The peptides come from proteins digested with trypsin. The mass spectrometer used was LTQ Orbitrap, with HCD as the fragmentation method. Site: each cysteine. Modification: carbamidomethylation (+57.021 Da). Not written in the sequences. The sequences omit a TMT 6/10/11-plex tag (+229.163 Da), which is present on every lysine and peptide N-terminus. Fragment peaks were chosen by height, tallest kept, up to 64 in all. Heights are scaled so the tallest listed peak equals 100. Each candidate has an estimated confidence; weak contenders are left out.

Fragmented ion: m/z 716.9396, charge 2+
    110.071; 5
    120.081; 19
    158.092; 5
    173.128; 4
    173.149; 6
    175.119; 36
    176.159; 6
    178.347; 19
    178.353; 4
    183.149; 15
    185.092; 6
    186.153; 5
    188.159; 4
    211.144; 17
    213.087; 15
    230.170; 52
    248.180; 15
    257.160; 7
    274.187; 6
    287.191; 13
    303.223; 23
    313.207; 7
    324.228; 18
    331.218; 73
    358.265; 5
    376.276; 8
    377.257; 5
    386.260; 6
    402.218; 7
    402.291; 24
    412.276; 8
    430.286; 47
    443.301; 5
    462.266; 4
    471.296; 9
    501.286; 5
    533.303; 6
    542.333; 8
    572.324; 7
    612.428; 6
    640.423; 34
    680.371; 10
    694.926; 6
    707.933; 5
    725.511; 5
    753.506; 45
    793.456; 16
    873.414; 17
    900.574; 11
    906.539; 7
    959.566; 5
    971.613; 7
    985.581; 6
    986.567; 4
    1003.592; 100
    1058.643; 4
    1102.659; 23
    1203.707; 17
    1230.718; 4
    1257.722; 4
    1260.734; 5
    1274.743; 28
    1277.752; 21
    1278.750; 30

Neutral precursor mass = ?
1431.865 Da, where the mass equals 2 times (m/z − 1.00728).

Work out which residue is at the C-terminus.
That is arginine (R).

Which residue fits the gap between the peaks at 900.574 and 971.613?
The gap equals 71.039 and corresponds to alanine (A), which has a residue mass of 71.037.

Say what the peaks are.
175.119 (y1) | 274.187 (y2) | 462.266 (y4) | 533.303 (y5) | 680.371 (y6) | 793.456 (y7) | 906.539 (y8) | 1003.592 (y9) | 1102.659 (y10) | 331.218 (b1) | 430.286 (b2) | 640.423 (b4) | 753.506 (b5) | 900.574 (b6) | 971.613 (b7) | 1058.643 (b8) | 158.092 (y1-NH3) | 257.160 (y2-NH3) | 985.581 (y9-H2O) | 986.567 (y9-NH3) | 412.276 (b2-H2O) | 303.223 (a1) | 402.291 (a2) | 612.428 (a4) | 725.511 (a5) | 707.933 (p-H2O 2+) | 183.149 (internal-PI-CO) | 211.144 (internal-PI) | 324.228 (internal-PIL) | 471.296 (internal-PILF) | 542.333 (internal-PILFA) | 120.081 (imm F) | 230.170 (cleaved tag)

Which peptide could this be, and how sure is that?
TVPILFASTVR (secure)

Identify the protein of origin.
Long-chain fatty acid transport protein 4 (SLC27A4, Q6P1M0, Homo sapiens), residues 75 to 85.

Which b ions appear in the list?
b1, b2, b4, b5, b6, b7 and b8.

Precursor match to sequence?
Error in ppm: -0.4 (calculated m/z 716.9399).

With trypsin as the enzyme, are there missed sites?
No site was missed.